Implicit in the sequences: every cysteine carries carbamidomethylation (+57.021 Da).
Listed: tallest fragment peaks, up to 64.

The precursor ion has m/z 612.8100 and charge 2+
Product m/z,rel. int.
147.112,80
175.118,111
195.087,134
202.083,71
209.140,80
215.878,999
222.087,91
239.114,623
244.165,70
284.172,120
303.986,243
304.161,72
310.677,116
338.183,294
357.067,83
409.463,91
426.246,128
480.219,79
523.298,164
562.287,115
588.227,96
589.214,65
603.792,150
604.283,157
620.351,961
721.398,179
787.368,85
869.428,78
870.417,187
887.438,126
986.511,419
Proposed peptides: {"THVQEFAQHK": "confident, 99%"}
Modifications: none; Precursor mass error: +0.6 ppm; Backbone bonds with an ion: 5 of 9; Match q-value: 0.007; From protein: Kinectin 1 (KTN1, A0AAA9SFW6); Stretches of unproven order: Q4-Q8
Fragment ions:
b2: 239.114
y8: 986.511
b3: 338.183
y7-NH3: 870.417
y7: 887.438
y2: 284.172
y9 2+: 562.287
y1: 147.112
y7-H2O: 869.428

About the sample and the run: In terms of species, the sample is from Bos taurus. Conditions of this sample: material: testes parenchyma. The proteins had been digested by trypsin. Precursors were fragmented using HCD; instrument: Q Exactive.